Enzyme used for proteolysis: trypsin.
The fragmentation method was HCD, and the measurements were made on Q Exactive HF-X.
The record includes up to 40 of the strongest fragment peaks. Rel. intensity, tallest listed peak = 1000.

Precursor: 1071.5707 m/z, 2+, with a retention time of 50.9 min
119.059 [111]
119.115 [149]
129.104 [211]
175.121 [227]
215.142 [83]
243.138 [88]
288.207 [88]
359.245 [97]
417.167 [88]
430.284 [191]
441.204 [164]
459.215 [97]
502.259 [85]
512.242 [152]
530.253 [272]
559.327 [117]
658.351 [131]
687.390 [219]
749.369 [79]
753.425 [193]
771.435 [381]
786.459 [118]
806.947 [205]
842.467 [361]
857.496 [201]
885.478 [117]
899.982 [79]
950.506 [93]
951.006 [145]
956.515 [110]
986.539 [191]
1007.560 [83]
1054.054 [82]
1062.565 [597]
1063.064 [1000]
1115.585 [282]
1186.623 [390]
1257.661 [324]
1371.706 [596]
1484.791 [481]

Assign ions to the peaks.
175.121: y1 +R
288.207: y2 +I
359.245: y3 +A
430.284: y4 +A
559.327: y5 +E
687.390: y6 +Q
786.459: y7 +V
857.496: y8 +A
986.539: y9 +E
1115.585: y10 +E
1186.623: y11 +A
1257.661: y12 +A
1371.706: y13 +N
1484.791: y14 +L
806.947: y15²⁺ +K
842.467: y16²⁺ +A
899.982: y17²⁺ +D
950.506: y18²⁺ +T
243.138: b2 +EL
459.215: b4 +TD
530.253: b5 +A
658.351: b6 +K
771.435: b7 +L
885.478: b8 +N
956.515: b9 +A
441.204: b4-H2O
512.242: b5-H2O
753.425: b7-H2O
215.142: a2
502.259: a5
1062.565: parent-H2O²⁺
1063.064: parent-NH3²⁺
951.006: y18²⁺ isotope

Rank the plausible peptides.
- ELTDAKLNAAEEAVQEAAIR (0.99)

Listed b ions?
b2, b4, b5, b6, b7, b8 and b9.

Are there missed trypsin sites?
The count is 1, after K6.

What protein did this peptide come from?
Trigger factor (tig, A0A4R9CHU2, Carnobacterium divergens), residues 274 to 293.